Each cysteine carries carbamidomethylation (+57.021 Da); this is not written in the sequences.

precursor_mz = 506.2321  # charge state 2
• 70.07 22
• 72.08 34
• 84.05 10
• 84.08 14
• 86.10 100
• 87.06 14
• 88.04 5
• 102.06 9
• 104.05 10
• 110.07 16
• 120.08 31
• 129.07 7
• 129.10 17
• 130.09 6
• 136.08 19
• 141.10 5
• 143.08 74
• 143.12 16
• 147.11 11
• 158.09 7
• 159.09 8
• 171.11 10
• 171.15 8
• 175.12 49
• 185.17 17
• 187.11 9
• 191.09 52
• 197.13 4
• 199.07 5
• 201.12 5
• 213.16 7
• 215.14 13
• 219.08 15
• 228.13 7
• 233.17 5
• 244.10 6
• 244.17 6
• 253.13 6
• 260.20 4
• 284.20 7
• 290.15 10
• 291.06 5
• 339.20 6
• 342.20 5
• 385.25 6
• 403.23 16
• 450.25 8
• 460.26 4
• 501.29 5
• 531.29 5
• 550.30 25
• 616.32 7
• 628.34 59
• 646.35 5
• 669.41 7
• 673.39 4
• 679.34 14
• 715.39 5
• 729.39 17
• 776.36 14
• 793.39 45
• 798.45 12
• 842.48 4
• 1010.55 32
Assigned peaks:
  84.05 imm E-H2O
  86.10 imm L/I
  87.06 imm N
  88.04 imm D
  102.06 imm E
  104.05 imm M
  120.08 imm F
  158.09 y1-NH3
  175.12 y1
  191.09 a2
  219.08 b2
  290.15 y2
  403.23 y3
  550.30 y4
  679.34 y5
  776.36 y6-NH3
  793.39 y6
Ranked matches:
* SMNEFLDR	99%
Mods: none
Chemical formula: C42H66N12O15S
Calculated monoisotopic mass: 1010.4491 Da
Precursor mass error: +0.5 ppm
Matched intensity: 43%
Bonds covered: 6 of 7
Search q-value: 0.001
Protein match: C2H2-type domain-containing protein (SMACR_00463, A0A8S8ZPJ8)
Taxon: Sordaria macrospora
Residues the ladder does not order: S1-M2

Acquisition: Derived from Sordaria macrospora. Recorded for this sample: material: mycelium; medium: Sordaria Westergaard's medium with 50 nM biotin and 40 mg/L arginine; time: 4 days growth; treatment: biotin boost 10 µM, 30 min; extract: biotin affinity purification (Strep-Tactin). The peptides result from digestion with trypsin. Tandem mass spectra were obtained on Q Exactive HF. Fragments with a clear isotope pattern were recalculated as singly charged ions.